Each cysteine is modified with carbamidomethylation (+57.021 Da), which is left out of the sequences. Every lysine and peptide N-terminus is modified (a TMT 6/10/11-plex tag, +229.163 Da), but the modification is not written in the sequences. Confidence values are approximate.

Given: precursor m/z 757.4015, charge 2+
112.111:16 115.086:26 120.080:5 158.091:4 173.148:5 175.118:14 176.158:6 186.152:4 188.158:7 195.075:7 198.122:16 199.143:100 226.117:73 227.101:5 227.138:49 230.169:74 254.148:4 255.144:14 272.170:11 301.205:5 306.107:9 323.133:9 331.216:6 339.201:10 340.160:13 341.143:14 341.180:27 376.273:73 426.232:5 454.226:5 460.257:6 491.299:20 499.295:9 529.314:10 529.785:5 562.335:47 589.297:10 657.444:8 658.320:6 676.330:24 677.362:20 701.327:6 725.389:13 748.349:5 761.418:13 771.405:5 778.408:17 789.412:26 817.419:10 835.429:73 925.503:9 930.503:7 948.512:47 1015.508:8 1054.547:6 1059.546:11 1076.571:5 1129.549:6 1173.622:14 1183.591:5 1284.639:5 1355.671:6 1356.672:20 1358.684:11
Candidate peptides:
1. TEESLPENLPR, probability 99%
Mods: only the fixed ones
Molecular formula: C62[13C]4H109N16[15N]O23
Error: -6.8 ppm
Matched intensity: 24%
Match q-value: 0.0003
Order not fixed by the main ion series: P6-E7
Assigned peaks:
ion	m/z
y(1)-17	158.09
y(1)	175.12
intact tag	230.17
y(2)-17	255.14
y(2)	272.17
b(1)	331.22
b(2)	460.26
y(4)	499.30
b(3)	589.30
b(4)-18	658.32
b(4)	676.33
y(6)	725.39
a(5)	761.42
b(5)-18	771.41
b(5)	789.41
y(8)	925.50
b(7)	1015.51
y(9)	1054.55
b(8)	1129.55
y(10)	1183.59

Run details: Cleaved with trypsin. Dissociation method: HCD.